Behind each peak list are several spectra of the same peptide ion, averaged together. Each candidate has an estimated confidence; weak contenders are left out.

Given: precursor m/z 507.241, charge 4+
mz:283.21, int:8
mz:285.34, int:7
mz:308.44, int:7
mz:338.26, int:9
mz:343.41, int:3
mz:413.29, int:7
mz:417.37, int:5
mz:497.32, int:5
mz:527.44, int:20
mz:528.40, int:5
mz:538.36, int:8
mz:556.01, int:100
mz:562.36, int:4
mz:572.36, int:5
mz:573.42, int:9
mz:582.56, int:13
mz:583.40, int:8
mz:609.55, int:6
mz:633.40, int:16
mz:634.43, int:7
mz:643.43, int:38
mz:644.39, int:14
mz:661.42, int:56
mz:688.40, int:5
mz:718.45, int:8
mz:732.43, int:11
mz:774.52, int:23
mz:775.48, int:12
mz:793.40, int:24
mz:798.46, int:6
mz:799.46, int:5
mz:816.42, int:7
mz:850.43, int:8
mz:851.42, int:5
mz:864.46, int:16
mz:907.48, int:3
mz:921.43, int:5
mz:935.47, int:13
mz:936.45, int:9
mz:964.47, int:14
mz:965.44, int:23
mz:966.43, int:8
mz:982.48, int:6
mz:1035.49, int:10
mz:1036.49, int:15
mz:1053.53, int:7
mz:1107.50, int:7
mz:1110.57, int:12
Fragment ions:
| m/z | ion |
|---|---|
| 562.36 | y5+ |
| 718.45 | y6+ +R |
| 417.37 | y7++ +D |
| 1053.53 | y9+ +GY |
| 527.44 | y9++ |
| 1110.57 | y10+ +G |
| 556.01 | y10++ |
| 413.29 | b4+ |
| 661.42 | b6+ +TF |
| 774.52 | b7+ +I |
| 816.42 | y7-NH3+ |
| 1035.49 | y9-H2O+ |
| 1036.49 | y9-NH3+ |
| 582.56 | y11-H2O++ |
| 338.26 | b3-H2O+ |
| 643.43 | b6-H2O+ |
| 633.40 | a6+ |
| 644.39 | b6-H2O+ M+1 |
| 775.48 | b7+ M+1 |
Potential peptides:
1. AFHGTFIAAGGYDREDGNK: very likely, 90%
Formula: C89H128N26O29
Share of listed intensity explained: 60%
Residues whose order the peaks leave open: A1-G4, T5-F6, G11-Y12, E15-K19

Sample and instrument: Origin (species): Zea mays. Fragment ions were generated by HCD. Fragment masses are of low resolution, good to about 0.5 m/z.